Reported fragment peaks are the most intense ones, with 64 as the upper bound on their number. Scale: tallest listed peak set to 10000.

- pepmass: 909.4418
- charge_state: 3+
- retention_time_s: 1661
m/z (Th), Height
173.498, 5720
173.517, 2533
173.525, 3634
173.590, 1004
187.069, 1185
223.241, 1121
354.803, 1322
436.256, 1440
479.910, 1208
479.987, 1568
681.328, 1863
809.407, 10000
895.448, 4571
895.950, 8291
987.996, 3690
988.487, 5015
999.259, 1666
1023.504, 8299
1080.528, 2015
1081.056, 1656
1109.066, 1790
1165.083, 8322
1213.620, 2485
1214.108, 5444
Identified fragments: none
Peptide call: not identified
Observed mass: 2725.304 Da

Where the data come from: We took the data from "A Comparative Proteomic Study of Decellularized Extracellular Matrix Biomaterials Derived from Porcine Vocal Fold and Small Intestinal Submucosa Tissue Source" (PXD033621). Source species: Sus scrofa. Experimental condition: material: vocal fold; treatment: native (not decellularized). The digest was prepared with trypsin. The mass spectrometer used for acquisition was Orbitrap Fusion.